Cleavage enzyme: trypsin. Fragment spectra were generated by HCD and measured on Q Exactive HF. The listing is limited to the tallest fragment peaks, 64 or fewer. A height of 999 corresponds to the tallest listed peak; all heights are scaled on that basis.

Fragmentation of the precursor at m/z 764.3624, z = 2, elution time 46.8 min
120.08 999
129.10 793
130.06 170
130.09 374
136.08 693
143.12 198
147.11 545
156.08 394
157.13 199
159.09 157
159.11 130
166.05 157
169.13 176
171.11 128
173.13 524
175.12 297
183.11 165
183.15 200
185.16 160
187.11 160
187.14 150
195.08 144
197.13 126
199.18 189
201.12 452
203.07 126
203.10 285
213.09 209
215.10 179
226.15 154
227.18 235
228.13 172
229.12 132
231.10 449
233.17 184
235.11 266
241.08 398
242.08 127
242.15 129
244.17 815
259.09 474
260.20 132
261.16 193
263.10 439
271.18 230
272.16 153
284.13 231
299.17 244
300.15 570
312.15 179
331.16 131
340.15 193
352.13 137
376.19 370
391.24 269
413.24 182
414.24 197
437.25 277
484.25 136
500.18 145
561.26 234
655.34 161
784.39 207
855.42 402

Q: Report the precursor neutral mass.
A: The calculation (m/z − 1.00728) × 2 returns 1526.710 Da.

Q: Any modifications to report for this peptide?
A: No, none.

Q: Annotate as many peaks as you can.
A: 120.08 (imm F); 129.10 (y1-H2O); 130.09 (y1-NH3); 136.08 (imm Y); 147.11 (y1); 226.15 (y2-H2O); 231.10 (a2); 241.08 (b2-H2O); 244.17 (y2); 259.09 (b2); 272.16 (internal-SLA); 340.15 (b3-H2O); 391.24 (y3); 655.34 (y5); 784.39 (y6); 855.42 (y7)

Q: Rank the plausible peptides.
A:
1) EEVDSLAEYTFPK	very high, 99%

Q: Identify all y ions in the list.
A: y1, y2, y3, y5, y6 and y7.

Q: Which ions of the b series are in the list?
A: b2.

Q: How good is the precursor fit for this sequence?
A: Error in ppm: -2.5 (calculated m/z 764.3643).

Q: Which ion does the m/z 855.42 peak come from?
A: The m/z 855.42 peak is y7, meaning the last 7 residues (AEYTFPK), charge 1+.